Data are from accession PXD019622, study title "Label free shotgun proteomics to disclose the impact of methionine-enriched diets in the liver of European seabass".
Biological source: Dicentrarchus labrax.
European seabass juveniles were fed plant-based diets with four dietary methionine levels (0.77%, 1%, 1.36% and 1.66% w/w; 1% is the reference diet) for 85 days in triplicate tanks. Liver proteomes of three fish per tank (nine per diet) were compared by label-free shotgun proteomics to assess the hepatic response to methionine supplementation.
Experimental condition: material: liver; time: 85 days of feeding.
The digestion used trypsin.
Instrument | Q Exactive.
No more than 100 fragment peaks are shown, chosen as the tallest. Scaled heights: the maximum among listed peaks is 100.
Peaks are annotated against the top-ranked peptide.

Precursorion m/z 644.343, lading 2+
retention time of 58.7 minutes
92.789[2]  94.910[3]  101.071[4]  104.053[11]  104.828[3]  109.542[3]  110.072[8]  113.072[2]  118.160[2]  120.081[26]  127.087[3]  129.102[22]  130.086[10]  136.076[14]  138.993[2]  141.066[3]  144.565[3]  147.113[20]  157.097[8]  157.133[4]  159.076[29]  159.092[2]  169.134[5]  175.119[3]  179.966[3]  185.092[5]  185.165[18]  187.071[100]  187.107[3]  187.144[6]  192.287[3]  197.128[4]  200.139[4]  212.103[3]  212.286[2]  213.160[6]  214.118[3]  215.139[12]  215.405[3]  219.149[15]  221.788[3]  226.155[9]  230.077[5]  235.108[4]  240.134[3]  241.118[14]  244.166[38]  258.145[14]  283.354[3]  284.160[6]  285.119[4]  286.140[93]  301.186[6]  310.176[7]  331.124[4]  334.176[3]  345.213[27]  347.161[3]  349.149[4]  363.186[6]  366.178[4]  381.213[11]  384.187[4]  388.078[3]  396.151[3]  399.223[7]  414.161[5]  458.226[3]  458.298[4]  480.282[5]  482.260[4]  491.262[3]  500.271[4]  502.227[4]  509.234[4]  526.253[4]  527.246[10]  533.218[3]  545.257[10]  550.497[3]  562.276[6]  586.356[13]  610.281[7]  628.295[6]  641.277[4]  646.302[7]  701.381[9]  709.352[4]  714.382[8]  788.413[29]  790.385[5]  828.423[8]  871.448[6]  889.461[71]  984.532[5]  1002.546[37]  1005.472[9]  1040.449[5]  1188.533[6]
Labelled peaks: 147.113 y1, 244.166 y2, 345.213 y3, 458.298 y4, 586.356 y6, 701.381 y7, 788.413 y8, 889.461 y9, 1002.546 y10, 187.071 b2, 286.140 b3, 399.223 b4, 500.271 b5, 129.102 y1-H2O, 130.086 y1-NH3, 226.155 y2-H2O, 871.448 y9-H2O, 984.532 y10-H2O, 381.213 b4-H2O, 482.260 b5-H2O, 159.076 a2, 258.145 a3, 185.165 int. VI-CO, 187.144 int. IT-CO, 197.128 int. IT-H2O, 213.160 int. VI, 215.139 int. IT, 331.124 int. SN[+0.9840]GA
Best candidate: DAVITSN[+0.9840]GALTPK
Match confidence: 0.99
Calculated mass: 1286.6718 Da | Explained intensity: 63% | Bond coverage: 10 of 12 | From protein: Alpha-aminoadipic semialdehyde synthase, mitochondrial (aass, A0A8C4FA07) | Measured neutral mass: 1286.671 Da | Residues whose order the peaks leave open: D1-A2, G8-A9